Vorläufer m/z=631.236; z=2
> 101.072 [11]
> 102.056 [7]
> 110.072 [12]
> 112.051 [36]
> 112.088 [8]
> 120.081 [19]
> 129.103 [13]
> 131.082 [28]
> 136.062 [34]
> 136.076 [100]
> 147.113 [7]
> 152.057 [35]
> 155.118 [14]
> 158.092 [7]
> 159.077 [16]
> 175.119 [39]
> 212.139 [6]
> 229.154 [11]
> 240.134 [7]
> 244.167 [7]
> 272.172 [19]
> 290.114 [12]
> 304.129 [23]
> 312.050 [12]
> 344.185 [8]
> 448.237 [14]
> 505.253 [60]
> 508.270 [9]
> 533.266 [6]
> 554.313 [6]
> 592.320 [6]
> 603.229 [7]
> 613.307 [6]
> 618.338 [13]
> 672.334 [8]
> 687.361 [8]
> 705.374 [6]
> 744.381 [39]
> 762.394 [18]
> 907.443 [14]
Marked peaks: 175.119 is y1 +R, 603.229 is y5, 158.092 is y1-NH3, 448.237 is y4-H3PO4, 505.253 is y5-H3PO4, 618.338 is y6-H3PO4, 705.374 is y7-H3PO4, 762.394 is y8-H3PO4, 304.129 is b3-H3PO4, 112.088 is imm. R-NH3, 120.081 is imm. F, 136.076 is imm. Y
Proposed peptide: S(ph)AYGSIGGFS(ph)R, confident, 98%
Elemental formula: C48H74N14O22P2 | Calculated monoisotopic mass: 1260.4577 Da | Matched intensity: 44% | Neutral mass: 1260.457 Da

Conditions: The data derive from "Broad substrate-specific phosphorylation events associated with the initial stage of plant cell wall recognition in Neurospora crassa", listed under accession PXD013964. Organism: Neurospora crassa. The experiment used Q Exactive as its mass spectrometer.